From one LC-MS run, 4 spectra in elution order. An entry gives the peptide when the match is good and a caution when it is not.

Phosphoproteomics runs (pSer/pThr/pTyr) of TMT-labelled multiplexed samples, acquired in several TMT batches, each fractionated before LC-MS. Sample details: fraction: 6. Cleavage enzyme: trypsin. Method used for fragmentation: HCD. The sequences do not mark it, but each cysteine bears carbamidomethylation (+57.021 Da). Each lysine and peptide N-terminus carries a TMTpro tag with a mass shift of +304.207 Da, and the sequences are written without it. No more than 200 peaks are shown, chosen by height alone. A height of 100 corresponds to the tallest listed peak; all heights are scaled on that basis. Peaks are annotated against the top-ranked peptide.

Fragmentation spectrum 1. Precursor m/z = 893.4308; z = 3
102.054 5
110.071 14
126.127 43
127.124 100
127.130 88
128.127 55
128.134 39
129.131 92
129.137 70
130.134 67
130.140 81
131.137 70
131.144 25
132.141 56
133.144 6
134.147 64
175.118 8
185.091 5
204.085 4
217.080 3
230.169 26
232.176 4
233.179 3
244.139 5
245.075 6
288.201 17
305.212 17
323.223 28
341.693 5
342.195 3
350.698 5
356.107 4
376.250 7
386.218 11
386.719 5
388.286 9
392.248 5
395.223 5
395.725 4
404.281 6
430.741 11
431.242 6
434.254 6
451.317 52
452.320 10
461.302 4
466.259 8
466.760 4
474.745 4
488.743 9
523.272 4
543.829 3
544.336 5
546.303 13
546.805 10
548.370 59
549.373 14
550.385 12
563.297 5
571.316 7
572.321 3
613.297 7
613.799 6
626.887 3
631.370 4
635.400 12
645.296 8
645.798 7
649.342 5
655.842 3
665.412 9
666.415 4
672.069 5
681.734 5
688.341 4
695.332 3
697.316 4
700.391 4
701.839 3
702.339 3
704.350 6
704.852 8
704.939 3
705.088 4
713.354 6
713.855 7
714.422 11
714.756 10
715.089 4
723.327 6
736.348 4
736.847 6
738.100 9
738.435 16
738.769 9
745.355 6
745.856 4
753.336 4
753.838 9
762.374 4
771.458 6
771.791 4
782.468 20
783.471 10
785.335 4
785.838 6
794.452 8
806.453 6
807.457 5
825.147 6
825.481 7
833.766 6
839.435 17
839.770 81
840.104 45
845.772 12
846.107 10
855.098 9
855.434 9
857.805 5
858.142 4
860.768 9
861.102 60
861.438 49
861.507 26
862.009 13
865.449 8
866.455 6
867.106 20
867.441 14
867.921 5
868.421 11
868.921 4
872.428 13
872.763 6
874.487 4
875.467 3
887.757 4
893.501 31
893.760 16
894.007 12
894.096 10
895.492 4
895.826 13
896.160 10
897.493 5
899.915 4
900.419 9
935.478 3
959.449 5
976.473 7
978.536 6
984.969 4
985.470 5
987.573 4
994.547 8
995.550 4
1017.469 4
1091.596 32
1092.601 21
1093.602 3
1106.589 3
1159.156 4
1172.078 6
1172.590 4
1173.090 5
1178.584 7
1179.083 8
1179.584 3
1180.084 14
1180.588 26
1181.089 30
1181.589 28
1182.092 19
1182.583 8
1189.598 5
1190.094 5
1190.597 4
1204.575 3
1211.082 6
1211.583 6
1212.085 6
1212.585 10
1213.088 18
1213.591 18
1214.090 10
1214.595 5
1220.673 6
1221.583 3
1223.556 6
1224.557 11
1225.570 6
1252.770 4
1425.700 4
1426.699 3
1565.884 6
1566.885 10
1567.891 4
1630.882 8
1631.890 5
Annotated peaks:
  102.054 imm(E)
  126.127 reporter
  127.124 reporter
  127.130 reporter
  128.127 reporter
  128.134 reporter
  129.131 reporter
  129.137 reporter
  130.134 reporter
  130.140 reporter
  131.137 reporter
  131.144 reporter
  132.141 reporter
  133.144 reporter
  134.147 reporter
  305.212 cleaved tag
  434.254 b1
  451.317 y1
  452.320 y1 13C
  488.743 b5²⁺
  546.303 y7²⁺
  546.805 y7²⁺ 13C
  548.370 y2
  549.373 y2 13C
  563.297 b2
  635.400 y3
  645.296 b8-H3PO4²⁺
  645.798 b8-H3PO4²⁺ 13C
  695.332 a3
  701.839 b9-H3PO4²⁺
  702.339 b9-H3PO4²⁺ 13C
  723.327 b3
  745.355 b10-H3PO4²⁺
  745.856 b10-H3PO4²⁺ 13C
  782.468 y4
  783.471 y4 13C
  785.335 b10-H2O²⁺
  785.838 b10-H2O²⁺ 13C
  860.768 prec-H3PO4³⁺
  887.757 prec-NH3³⁺
  897.493 y5
  899.915 b13-H3PO4²⁺
  900.419 b13-H3PO4²⁺ 13C
  959.449 b5-NH3
  976.473 b5
  994.547 y6
  995.550 y6 13C
  1091.596 y7
  1092.601 y7 13C
  1093.602 y7 13C2
Candidate sequences: {"EECPRPM(+15.99)S(+79.97)ISPPDFSPK": "fairly confident, 85%", "EECPRPM(+15.99)SIS(+79.97)PPDFSPK": "doubtful, 15%"}
Same sequence; the site is what is uncertain.
PTMs: oxidation on M7 and phosphorylation on S8
Theoretical neutral mass: 2677.2778 Da

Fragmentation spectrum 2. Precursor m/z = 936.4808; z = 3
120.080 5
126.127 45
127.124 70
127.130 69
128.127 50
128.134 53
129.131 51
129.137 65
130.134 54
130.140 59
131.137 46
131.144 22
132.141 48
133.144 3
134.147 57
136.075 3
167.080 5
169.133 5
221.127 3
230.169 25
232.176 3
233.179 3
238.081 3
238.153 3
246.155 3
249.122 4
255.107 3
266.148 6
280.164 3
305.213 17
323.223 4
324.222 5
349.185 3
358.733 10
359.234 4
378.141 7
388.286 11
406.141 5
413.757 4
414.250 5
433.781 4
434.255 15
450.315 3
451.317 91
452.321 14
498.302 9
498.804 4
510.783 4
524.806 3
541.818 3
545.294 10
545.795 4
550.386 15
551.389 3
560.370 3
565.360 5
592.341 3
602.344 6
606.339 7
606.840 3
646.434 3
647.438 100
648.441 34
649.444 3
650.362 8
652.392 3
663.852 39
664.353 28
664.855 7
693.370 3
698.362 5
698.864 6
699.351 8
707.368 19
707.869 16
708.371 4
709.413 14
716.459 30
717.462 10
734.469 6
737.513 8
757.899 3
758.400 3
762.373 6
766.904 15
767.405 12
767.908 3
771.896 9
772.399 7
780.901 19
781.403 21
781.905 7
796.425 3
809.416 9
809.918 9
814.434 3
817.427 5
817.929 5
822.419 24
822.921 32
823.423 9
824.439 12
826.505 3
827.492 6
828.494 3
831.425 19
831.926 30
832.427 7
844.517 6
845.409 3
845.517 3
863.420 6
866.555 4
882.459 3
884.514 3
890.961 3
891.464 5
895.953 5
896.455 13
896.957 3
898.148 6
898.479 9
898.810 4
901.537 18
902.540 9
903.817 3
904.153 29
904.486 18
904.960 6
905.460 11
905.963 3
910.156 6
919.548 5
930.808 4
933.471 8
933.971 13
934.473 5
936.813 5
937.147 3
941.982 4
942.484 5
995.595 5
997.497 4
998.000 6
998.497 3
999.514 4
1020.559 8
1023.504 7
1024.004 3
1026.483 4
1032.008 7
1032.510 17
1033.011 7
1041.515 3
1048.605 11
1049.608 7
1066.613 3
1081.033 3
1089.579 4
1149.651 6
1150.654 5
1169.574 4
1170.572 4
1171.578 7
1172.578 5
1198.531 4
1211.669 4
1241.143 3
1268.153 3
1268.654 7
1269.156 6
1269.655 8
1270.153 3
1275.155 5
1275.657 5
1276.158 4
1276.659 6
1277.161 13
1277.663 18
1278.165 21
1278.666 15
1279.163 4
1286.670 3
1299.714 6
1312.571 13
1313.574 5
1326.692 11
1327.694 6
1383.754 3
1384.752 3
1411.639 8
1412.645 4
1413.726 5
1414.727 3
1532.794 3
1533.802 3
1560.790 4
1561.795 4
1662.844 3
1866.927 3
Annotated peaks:
  120.080 imm(F)
  126.127 reporter
  127.124 reporter
  127.130 reporter
  128.127 reporter
  128.134 reporter
  129.131 reporter
  129.137 reporter
  130.134 reporter
  130.140 reporter
  131.137 reporter
  131.144 reporter
  132.141 reporter
  133.144 reporter
  134.147 reporter
  221.127 int(FT-CO)
  249.122 int(FT)
  305.213 cleaved tag
  324.222 y3²⁺
  358.733 y4-H3PO4²⁺
  359.234 y4-H3PO4²⁺ 13C
  433.781 b2²⁺
  451.317 y1
  452.321 y1 13C
  498.302 b3²⁺
  498.804 b3²⁺ 13C
  524.806 y7-H3PO4²⁺
  541.818 b4²⁺
  550.386 y2
  551.389 y2 13C
  606.339 b5²⁺
  606.840 b5²⁺ 13C
  647.438 y3
  648.441 y3 13C
  649.444 y3 13C2
  663.852 b6²⁺
  664.353 b6²⁺ 13C
  664.855 b6²⁺ 13C2
  698.362 b7-H2O²⁺
  698.864 b7-H2O²⁺ 13C
  707.368 b7²⁺
  707.869 b7²⁺ 13C
  708.371 b7²⁺ 13C2
  716.459 y4-H3PO4
  717.462 y4-H3PO4 13C
  737.513 b1
  771.896 b8-H2O²⁺
  772.399 b8-H2O²⁺ 13C
  780.901 b8²⁺
  781.403 b8²⁺ 13C
  781.905 b8²⁺ 13C2
  796.425 y4-H2O
  814.434 y4
  822.419 b9-H2O²⁺
  822.921 b9-H2O²⁺ 13C
  823.423 b9-H2O²⁺ 13C2
  831.425 b9²⁺
  831.926 b9²⁺ 13C
  832.427 b9²⁺ 13C2
  844.517 y5-H3PO4
  845.517 y5-H3PO4 13C
  866.555 b2
  895.953 b10-H2O²⁺
  901.537 y6-H3PO4
  902.540 y6-H3PO4 13C
  903.817 prec-H3PO4³⁺
  904.960 b10²⁺
  905.460 b10²⁺ 13C
  905.963 b10²⁺ 13C2
  930.808 prec-NH3³⁺
  933.471 b11²⁺
  933.971 b11²⁺ 13C
  934.473 b11²⁺ 13C2
  995.595 b3
  997.497 b12²⁺
  998.000 b12²⁺ 13C
  998.497 b12²⁺ 13C2
  999.514 y6
  1032.008 b13-H3PO4²⁺
  1032.510 b13-H3PO4²⁺ 13C
  1033.011 b13-H3PO4²⁺ 13C2
  1048.605 y7-H3PO4
  1049.608 y7-H3PO4 13C
  1149.651 y8-H3PO4
  1150.654 y8-H3PO4 13C
  1211.669 b5
  1326.692 b6
  1327.694 b6 13C
  1383.754 y10-H3PO4
  1384.752 y10-H3PO4 13C
  1413.726 b7
  1414.727 b7 13C
  1532.794 a8
  1533.802 a8 13C
  1560.790 b8
  1561.795 b8 13C
Candidate sequences: {"KEESEDSFTFGQS(+79.97)PVK": "confident, 99%"}
PTMs: phosphorylation on S13
Theoretical neutral mass: 2806.4248 Da

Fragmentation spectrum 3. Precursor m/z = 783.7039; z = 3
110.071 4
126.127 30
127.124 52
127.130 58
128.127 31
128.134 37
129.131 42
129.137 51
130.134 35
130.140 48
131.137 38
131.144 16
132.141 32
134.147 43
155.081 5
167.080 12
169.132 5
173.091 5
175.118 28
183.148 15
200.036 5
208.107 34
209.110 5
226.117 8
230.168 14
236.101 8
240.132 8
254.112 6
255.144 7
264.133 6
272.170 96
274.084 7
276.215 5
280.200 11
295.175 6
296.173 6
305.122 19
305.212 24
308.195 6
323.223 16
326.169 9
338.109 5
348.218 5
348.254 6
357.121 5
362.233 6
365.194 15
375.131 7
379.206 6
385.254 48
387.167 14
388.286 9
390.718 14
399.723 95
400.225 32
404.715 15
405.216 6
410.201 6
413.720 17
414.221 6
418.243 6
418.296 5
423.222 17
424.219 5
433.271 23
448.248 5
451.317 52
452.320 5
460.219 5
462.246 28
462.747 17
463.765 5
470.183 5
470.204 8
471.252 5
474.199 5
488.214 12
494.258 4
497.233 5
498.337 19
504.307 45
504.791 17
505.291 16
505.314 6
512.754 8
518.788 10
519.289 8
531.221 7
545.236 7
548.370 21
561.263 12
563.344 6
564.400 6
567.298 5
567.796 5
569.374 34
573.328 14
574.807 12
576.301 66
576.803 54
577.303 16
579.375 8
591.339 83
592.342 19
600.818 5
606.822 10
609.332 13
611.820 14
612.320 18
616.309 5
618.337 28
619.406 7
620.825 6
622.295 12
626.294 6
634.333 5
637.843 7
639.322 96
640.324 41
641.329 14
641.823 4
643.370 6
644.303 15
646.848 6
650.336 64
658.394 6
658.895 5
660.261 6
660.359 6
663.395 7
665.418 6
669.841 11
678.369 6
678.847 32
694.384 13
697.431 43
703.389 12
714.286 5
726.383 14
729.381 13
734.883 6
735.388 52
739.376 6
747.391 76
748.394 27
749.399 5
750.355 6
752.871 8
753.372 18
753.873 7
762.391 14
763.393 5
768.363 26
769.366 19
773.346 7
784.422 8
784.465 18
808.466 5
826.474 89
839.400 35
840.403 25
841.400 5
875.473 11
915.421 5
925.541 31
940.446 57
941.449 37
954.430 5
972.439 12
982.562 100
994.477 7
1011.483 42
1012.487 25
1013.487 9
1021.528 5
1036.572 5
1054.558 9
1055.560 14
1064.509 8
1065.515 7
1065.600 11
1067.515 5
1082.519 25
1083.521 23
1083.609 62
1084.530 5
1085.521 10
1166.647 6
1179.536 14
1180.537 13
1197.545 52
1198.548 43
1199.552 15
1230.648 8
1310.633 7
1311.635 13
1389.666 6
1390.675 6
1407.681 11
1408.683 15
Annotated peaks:
  126.127 reporter
  127.124 reporter
  127.130 reporter
  128.127 reporter
  128.134 reporter
  129.131 reporter
  129.137 reporter
  130.134 reporter
  130.140 reporter
  131.137 reporter
  131.144 reporter
  132.141 reporter
  134.147 reporter
  175.118 y1
  305.212 cleaved tag
  308.195 int(PPI)
  326.169 int(PID)
  379.206 y3
  423.222 int(PPID)
  433.271 b1
  494.258 int(PPIDA)
  504.307 b2
  505.314 b2 13C
  563.344 a3
  573.328 b3-H2O
  591.339 b3
  592.342 b3 13C
  622.295 y5-NH3
  639.322 y5
  640.324 y5 13C
  641.329 y5 13C2
  660.359 b4-H2O
  678.369 b4
  747.391 b5-H3PO4
  748.394 b5-H3PO4 13C
  749.399 b5-H3PO4 13C2
  750.355 y6-H2O
  752.871 y14²⁺
  768.363 y6
  769.366 y6 13C
  839.400 y7
  840.403 y7 13C
  841.400 y7 13C2
  940.446 y8
  941.449 y8 13C
  1011.483 y9
  1012.487 y9 13C
  1013.487 y9 13C2
  1064.509 y10-H2O
  1065.515 y10-H2O 13C
  1082.519 y10
  1083.521 y10 13C
  1084.530 y10 13C2
  1179.536 y11-H2O
  1180.537 y11-H2O 13C
  1197.545 y11
  1198.548 y11 13C
  1199.552 y11 13C2
  1310.633 y12
  1389.666 y13-H2O
  1390.675 y13-H2O 13C
  1407.681 y13
  1408.683 y13 13C
Candidate sequences: {"QASSS(+79.97)PPIDAATAEPYGFR": "tentative, 60%", "QASS(+79.97)SPPIDAATAEPYGFR": "tentative, 40%"}
Same sequence; the site is what is uncertain.

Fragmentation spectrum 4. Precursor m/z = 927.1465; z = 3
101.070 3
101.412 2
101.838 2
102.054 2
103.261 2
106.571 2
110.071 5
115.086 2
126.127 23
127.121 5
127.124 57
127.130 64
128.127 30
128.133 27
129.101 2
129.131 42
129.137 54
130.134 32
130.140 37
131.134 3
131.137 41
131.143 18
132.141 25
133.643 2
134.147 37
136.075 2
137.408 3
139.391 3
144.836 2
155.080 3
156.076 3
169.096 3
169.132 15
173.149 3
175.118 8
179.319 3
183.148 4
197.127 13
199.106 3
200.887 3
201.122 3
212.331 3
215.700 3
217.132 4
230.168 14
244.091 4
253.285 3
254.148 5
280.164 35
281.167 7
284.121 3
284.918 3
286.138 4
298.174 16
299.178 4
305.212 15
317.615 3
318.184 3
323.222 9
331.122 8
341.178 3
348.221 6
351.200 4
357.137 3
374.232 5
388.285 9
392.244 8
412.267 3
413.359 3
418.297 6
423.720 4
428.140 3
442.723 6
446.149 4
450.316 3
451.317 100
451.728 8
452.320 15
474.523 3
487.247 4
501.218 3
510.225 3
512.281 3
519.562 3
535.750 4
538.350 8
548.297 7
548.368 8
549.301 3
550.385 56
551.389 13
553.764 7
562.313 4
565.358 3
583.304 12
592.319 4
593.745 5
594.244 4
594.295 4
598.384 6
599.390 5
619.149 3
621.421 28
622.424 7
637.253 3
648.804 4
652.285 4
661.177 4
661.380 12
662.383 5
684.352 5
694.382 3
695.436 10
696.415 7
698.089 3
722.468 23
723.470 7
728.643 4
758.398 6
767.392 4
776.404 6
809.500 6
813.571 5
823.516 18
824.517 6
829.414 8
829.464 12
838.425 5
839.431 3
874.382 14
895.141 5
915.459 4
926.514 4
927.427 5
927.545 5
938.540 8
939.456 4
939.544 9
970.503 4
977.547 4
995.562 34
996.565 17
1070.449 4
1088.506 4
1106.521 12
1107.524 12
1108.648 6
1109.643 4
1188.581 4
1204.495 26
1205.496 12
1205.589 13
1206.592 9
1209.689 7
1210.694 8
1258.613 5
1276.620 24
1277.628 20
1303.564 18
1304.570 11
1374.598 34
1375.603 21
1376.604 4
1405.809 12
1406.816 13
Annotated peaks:
  126.127 reporter
  127.121 reporter
  127.124 reporter
  127.130 reporter
  128.127 reporter
  128.133 reporter
  129.131 reporter
  129.137 reporter
  130.134 reporter
  130.140 reporter
  131.134 reporter
  131.137 reporter
  131.143 reporter
  132.141 reporter
  134.147 reporter
  169.096 int(AP)
  169.132 int(PV-CO)
  197.127 int(PV)
  201.122 int(VT)
  244.091 int(GAD)
  280.164 int(PVT-H2O)
  281.167 int(PVT-H2O) 13C
  286.138 int(ADV)
  298.174 int(PVT)
  299.178 int(PVT) 13C
  305.212 cleaved tag
  331.122 int(DSGA)
  392.244 b1
  451.317 y1
  452.320 y1 13C
  548.297 b3-H3PO4
  549.301 b3-H3PO4 13C
  550.385 y2
  551.389 y2 13C
  583.304 int(PVTLGD)
  621.421 y3
  622.424 y3 13C
  661.380 b4-H3PO4
  662.383 b4-H3PO4 13C
  722.468 y4
  723.470 y4 13C
  776.404 b5-H3PO4
  823.516 y5
  824.517 y5 13C
  874.382 b5
  938.540 y6
  939.544 y6 13C
  977.547 y7-H2O
  995.562 y7
  996.565 y7 13C
  1106.521 b9-H3PO4
  1107.524 b9-H3PO4 13C
  1108.648 y8
  1109.643 y8 13C
  1204.495 b9
  1205.496 b9 13C
  1205.589 b10-H3PO4
  1206.592 b10-H3PO4 13C
  1209.689 y9
  1210.694 y9 13C
  1276.620 b11-H3PO4
  1277.628 b11-H3PO4 13C
  1303.564 b10
  1304.570 b10 13C
  1374.598 b11
  1375.603 b11 13C
  1376.604 b11 13C2
  1405.809 y11
  1406.816 y11 13C
Candidate sequences: {"SSS(+79.97)LDSGADVAPVTLGDTTAVK": "leaning, 65%", "SS(+79.97)SLDSGADVAPVTLGDTTAVK": "doubtful, 30%", "S(+79.97)SSLDSGADVAPVTLGDTTAVK": "doubtful, 5%"}
Same sequence; the site is what is uncertain.